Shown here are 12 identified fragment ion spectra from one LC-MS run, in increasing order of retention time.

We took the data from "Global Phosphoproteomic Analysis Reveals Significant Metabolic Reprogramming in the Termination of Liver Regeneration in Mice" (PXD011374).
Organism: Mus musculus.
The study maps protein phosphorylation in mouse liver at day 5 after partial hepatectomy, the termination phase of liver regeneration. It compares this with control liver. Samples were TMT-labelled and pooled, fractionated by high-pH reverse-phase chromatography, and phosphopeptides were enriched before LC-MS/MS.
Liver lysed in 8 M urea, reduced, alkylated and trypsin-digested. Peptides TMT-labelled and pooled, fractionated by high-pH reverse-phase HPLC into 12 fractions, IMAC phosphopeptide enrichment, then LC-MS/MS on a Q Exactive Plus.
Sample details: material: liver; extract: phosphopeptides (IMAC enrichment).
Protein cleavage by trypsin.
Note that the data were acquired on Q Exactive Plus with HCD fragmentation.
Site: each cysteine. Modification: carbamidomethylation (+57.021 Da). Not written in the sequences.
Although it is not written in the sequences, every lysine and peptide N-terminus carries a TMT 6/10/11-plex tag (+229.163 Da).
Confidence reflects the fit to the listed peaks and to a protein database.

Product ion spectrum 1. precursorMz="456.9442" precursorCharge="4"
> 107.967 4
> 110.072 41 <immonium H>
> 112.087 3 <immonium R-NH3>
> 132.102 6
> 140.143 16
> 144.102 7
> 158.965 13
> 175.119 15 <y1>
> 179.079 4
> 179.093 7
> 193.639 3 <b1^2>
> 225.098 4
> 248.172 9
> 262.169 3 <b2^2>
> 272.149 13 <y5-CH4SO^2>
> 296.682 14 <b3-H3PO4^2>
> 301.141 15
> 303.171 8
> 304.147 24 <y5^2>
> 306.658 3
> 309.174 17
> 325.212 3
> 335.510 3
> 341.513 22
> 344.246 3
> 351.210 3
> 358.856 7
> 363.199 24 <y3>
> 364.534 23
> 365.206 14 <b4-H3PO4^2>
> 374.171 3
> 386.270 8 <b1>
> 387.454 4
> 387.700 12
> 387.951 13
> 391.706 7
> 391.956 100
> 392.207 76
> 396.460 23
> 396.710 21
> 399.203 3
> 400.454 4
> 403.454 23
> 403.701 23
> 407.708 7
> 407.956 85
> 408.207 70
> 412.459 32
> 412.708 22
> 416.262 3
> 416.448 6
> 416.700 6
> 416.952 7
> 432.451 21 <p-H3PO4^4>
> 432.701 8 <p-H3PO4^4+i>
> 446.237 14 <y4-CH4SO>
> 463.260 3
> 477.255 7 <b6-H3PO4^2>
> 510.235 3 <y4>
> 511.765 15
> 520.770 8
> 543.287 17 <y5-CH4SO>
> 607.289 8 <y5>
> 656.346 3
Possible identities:
#1 RHS[Phospho]HSHS[Phospho]PM[Oxidation]STR	probable, 85%
#2 RHSHS[Phospho]HS[Phospho]PM[Oxidation]STR	unlikely, 10%
The fragments leave the site open.
Monoisotopic mass: 1823.7491 Da
Measured neutral mass: 1823.748 Da

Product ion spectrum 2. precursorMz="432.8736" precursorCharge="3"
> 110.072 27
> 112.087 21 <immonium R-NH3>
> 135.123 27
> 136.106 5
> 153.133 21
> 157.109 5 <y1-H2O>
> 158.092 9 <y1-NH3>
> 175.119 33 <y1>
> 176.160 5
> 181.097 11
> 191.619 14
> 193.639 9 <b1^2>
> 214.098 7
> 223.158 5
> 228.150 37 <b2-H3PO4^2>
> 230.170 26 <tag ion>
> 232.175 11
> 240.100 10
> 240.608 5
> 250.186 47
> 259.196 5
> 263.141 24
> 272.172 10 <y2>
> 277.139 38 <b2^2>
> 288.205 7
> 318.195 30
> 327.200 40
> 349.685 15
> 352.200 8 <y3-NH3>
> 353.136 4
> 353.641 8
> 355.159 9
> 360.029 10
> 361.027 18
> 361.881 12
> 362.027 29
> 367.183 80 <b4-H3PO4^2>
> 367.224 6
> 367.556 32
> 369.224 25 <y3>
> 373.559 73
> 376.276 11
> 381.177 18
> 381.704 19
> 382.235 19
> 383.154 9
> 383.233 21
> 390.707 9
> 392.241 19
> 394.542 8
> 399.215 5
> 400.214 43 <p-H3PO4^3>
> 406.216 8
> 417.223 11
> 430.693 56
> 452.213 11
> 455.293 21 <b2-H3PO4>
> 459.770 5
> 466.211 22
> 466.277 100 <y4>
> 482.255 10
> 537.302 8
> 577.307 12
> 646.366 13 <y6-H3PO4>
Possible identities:
#1 RS[Phospho]PT[Phospho]PPPR	confident, 99%
Monoisotopic mass: 1295.5991 Da
Measured neutral mass: 1295.599 Da

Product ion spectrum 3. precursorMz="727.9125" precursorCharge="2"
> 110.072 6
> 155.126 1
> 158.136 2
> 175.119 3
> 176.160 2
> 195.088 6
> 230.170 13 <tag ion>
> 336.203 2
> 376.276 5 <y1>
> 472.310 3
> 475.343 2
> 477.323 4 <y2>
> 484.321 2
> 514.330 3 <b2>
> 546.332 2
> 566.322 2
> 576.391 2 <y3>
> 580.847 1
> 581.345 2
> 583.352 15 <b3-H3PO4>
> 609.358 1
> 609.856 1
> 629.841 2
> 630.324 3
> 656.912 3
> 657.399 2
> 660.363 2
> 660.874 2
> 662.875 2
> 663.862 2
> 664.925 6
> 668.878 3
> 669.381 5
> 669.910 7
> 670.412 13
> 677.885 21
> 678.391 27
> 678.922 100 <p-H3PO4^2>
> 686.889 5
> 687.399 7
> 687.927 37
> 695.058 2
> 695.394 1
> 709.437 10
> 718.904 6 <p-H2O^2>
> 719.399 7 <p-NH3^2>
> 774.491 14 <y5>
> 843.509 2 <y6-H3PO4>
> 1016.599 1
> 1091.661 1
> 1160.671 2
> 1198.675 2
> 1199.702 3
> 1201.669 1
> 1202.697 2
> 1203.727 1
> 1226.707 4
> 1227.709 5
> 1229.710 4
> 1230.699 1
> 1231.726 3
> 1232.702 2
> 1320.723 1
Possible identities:
#1 QRS[Phospho]PTVTK	confident, 98%
Monoisotopic mass: 1453.8060 Da
Measured neutral mass: 1453.810 Da

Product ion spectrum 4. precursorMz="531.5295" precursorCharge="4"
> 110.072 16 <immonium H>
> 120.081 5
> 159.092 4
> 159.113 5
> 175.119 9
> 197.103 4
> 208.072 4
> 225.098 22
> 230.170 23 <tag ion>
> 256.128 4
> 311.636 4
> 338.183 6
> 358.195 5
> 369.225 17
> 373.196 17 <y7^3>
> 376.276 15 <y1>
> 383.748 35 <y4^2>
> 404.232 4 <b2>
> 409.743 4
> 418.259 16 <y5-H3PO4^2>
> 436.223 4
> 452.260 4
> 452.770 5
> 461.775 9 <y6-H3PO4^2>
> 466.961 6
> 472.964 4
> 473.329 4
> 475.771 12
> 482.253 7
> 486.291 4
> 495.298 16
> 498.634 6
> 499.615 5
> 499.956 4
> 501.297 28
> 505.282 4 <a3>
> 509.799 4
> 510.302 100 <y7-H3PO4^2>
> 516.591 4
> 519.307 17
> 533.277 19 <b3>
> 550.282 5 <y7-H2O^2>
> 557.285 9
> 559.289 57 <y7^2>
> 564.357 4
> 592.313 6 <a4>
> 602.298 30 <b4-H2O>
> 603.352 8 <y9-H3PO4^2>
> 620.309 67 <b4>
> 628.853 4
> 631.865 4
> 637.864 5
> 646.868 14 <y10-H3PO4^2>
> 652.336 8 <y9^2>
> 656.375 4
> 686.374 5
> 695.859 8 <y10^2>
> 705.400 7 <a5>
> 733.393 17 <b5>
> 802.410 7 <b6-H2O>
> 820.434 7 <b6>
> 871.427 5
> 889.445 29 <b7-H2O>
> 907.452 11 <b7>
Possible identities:
#1 SSESLSSVPSS[Phospho]PHRK	confident, 98%
Monoisotopic mass: 2122.0825 Da
Measured neutral mass: 2122.089 Da

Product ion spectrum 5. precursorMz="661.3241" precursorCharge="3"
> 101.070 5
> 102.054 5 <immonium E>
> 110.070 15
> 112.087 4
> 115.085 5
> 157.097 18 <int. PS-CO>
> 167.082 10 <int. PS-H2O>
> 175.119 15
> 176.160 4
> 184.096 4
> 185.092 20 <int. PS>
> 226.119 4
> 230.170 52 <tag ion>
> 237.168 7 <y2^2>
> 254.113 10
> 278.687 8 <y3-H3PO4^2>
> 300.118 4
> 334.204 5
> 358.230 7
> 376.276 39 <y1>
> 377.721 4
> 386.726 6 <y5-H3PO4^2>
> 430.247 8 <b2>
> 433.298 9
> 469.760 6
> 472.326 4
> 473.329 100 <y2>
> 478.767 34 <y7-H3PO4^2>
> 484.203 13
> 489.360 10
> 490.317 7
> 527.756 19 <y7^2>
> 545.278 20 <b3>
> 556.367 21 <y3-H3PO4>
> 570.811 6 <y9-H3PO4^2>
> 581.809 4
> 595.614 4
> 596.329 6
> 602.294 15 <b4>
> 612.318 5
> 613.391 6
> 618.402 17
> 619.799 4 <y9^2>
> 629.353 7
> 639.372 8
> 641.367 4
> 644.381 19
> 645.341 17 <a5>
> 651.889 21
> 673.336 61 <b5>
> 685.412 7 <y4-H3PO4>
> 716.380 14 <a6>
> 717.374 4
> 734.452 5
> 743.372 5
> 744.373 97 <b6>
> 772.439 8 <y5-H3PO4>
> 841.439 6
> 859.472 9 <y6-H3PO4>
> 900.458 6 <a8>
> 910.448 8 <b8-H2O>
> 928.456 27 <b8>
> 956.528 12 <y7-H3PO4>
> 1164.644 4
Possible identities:
#1 AEDGAAPSPSSET[Phospho]PK	confident, 98%
Monoisotopic mass: 1980.9447 Da
Measured neutral mass: 1980.950 Da

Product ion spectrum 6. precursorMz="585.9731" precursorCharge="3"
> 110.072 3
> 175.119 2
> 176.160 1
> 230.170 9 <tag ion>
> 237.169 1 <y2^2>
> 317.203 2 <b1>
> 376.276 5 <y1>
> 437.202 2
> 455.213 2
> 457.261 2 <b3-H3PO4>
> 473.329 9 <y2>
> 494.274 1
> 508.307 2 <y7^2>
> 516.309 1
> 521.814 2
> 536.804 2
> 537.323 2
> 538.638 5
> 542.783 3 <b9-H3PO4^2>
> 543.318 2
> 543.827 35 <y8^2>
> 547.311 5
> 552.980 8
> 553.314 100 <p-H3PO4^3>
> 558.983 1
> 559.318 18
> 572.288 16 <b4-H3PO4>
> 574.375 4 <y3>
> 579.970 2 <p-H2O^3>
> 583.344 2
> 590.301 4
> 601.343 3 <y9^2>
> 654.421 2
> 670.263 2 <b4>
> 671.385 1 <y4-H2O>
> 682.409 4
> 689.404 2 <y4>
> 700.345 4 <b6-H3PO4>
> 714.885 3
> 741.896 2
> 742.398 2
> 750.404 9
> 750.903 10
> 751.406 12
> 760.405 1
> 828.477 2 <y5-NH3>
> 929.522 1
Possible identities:
#1 SAS[Phospho]DAGIRDTPK	probable, 95%
#2 S[Phospho]ASDAGIRDTPK	unlikely, 5%
The fragments leave the site open.
Monoisotopic mass: 1754.8970 Da
Measured neutral mass: 1754.897 Da

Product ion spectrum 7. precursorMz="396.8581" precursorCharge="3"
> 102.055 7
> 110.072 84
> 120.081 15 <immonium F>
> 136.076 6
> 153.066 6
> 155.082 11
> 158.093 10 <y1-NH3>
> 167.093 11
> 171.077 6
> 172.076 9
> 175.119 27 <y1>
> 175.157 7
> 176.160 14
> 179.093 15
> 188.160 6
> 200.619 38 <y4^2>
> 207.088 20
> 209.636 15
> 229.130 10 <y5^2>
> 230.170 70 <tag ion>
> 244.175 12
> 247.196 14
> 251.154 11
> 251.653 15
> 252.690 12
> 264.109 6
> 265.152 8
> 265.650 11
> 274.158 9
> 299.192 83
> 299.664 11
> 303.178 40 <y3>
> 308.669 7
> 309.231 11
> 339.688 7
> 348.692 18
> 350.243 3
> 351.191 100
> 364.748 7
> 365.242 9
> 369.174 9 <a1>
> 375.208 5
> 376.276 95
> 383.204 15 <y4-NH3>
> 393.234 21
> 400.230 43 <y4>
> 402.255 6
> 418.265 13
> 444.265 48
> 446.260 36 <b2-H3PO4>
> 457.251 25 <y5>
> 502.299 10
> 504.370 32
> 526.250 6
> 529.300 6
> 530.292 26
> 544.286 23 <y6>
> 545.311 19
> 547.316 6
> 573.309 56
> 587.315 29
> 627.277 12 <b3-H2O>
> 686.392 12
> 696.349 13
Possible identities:
#1 S[Phospho]FTSGPGAR	confident, 98%
Monoisotopic mass: 1187.5539 Da
Measured neutral mass: 1187.552 Da

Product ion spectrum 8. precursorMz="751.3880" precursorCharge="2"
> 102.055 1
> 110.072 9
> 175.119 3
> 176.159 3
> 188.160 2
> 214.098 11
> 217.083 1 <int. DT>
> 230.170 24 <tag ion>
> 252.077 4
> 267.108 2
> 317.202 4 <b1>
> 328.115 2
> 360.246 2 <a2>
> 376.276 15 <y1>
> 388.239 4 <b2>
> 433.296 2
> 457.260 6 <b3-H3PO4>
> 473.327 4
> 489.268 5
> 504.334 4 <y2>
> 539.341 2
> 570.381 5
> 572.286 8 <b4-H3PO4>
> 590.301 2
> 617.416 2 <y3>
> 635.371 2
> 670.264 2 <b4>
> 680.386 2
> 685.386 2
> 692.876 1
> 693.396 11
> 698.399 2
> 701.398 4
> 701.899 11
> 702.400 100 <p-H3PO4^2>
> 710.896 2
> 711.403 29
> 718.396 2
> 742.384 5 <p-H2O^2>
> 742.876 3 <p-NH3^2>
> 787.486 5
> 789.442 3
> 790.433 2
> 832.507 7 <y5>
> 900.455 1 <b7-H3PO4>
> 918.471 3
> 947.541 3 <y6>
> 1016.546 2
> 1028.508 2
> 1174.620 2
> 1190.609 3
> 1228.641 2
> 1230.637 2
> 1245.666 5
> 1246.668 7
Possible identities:
#1 SAS[Phospho]DTNLQK	confident, 99%
Monoisotopic mass: 1500.7591 Da
Measured neutral mass: 1500.761 Da

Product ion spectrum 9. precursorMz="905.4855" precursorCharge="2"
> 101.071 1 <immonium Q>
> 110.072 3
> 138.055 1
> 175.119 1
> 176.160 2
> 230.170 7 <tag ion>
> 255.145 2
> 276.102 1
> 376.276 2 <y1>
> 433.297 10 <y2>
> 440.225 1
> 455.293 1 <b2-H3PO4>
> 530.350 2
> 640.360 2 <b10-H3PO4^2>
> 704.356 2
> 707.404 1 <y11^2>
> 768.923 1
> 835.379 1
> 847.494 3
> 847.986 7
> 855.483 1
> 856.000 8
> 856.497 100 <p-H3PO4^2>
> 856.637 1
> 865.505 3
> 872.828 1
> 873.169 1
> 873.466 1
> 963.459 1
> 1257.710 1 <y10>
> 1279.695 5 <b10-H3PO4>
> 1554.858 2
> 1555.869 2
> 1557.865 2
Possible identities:
#1 S[Phospho]RPLNAVSQDGK	probable, 90%
Monoisotopic mass: 1808.9552 Da
Measured neutral mass: 1808.956 Da

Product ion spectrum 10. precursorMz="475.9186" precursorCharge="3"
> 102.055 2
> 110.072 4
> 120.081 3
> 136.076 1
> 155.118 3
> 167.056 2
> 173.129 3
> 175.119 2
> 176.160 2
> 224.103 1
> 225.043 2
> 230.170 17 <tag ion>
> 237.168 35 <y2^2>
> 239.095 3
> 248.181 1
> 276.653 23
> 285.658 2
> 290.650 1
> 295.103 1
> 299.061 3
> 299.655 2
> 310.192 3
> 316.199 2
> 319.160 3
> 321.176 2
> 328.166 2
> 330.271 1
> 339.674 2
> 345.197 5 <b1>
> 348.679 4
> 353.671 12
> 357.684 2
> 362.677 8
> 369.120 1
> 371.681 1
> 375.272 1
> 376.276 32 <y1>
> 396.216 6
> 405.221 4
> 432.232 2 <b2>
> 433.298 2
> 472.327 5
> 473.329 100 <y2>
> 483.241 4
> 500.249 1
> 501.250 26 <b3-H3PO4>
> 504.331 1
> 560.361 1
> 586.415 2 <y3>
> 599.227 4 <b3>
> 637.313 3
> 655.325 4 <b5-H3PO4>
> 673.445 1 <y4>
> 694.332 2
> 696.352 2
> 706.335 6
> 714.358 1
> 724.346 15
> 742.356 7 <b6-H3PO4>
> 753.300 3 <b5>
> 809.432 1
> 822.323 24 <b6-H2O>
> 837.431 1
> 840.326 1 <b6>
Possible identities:
#1 DSS[Phospho]PGSLPK	probable, 95%
Monoisotopic mass: 1424.7318 Da
Measured neutral mass: 1424.734 Da

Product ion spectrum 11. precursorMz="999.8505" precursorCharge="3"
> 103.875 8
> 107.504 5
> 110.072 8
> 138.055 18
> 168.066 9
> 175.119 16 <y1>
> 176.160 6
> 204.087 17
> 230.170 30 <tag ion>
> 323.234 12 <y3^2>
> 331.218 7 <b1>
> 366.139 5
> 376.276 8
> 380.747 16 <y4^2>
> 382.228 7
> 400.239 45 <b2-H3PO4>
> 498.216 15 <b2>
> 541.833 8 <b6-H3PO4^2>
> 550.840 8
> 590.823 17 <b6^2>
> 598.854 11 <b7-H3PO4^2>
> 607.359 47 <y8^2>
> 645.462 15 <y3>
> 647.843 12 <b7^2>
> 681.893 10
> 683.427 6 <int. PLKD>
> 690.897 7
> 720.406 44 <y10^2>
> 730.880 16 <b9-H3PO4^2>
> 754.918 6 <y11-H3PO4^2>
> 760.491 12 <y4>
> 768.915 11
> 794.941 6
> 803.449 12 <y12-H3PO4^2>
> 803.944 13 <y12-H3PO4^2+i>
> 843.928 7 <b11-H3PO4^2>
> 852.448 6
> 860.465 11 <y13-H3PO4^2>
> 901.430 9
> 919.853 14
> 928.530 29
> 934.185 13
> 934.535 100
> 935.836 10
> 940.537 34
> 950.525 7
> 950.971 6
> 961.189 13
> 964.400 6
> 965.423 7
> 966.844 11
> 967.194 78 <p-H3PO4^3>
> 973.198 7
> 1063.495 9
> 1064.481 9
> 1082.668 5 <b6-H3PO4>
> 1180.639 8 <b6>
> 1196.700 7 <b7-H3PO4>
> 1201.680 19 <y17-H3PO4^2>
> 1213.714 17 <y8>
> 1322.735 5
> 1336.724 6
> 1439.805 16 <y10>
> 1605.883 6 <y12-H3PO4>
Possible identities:
#1 TS[Phospho]PLKDNPS[Phospho]PEPQLDDIKR	confident, 99%
Monoisotopic mass: 2996.5230 Da
Measured neutral mass: 2996.530 Da

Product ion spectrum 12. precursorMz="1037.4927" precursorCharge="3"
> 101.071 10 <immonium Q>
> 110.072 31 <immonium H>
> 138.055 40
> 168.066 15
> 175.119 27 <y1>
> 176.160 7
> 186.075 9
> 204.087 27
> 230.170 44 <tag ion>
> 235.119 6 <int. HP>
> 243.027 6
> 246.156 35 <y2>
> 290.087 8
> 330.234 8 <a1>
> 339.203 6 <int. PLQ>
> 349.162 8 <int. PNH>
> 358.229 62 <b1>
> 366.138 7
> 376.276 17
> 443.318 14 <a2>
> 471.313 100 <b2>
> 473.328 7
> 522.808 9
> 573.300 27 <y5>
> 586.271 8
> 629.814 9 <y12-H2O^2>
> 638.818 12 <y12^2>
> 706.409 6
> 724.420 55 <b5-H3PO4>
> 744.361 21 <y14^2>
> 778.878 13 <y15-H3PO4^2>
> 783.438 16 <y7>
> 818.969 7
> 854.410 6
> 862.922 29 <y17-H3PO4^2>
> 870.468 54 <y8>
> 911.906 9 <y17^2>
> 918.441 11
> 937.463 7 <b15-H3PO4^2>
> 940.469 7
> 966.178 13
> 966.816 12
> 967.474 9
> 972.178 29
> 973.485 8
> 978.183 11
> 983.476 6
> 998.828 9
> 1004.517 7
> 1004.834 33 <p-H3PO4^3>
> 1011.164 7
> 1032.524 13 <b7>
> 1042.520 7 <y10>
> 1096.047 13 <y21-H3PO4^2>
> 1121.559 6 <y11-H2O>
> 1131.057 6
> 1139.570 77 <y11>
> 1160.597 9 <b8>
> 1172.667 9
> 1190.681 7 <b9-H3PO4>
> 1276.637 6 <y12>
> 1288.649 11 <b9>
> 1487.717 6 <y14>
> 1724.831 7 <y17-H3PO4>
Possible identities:
#1 QIPSS[Phospho]PLQQPAS[Phospho]PNHPGDSPLPTEAR	probable, 90%
#2 QIPS[Phospho]SPLQQPAS[Phospho]PNHPGDSPLPTEAR	unlikely, 5%
The fragments leave the site open.
Monoisotopic mass: 3109.4474 Da
Measured neutral mass: 3109.456 Da